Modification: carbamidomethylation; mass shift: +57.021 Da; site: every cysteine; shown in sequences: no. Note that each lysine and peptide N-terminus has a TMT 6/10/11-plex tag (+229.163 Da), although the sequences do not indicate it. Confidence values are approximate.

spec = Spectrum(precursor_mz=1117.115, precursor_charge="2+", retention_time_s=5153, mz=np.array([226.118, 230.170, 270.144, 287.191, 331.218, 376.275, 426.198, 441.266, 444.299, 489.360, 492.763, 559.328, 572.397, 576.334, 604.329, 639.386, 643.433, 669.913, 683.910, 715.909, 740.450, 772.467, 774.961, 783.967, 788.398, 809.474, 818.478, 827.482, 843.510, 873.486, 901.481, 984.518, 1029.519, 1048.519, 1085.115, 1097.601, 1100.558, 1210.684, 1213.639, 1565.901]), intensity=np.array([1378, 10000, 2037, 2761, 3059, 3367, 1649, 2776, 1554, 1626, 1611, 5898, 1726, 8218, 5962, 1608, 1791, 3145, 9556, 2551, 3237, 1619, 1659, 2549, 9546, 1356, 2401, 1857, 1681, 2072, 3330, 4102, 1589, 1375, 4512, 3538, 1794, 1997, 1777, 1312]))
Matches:
  GPGYPQAEALLAEAM[Oxidation]LK: 99%
PTMs: oxidation on M15
Elemental formula: C95[13C]8H167N21[15N]2O29S
Calculated mass: 2232.2230 Da
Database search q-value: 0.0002
Precursor neutral mass: 2232.215 Da
Assignments:
m/z 230.170: cleaved tag
m/z 576.334: a4
m/z 604.329: b4
m/z 1085.115: p-CH4SO++
m/z 376.275: y1
m/z 441.266: b3
m/z 287.191: b1
m/z 1100.558: b9
m/z 643.433: y4-CH4SO
m/z 1213.639: b10
m/z 572.397: y3-CH4SO
m/z 843.510: y6-CH4SO
m/z 489.360: y2
m/z 1029.519: b8
m/z 1565.901: y13-CH4SO

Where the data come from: Organisms in this study: Homo sapiens and Mus musculus. Conditions of this sample: method: TMT isobaric labelling, high pH reversed-phase fractionation, nanoLC-MS/MS DDA; fraction: fraction 3. Digested with trypsin. The peptide ions were fragmented by HCD.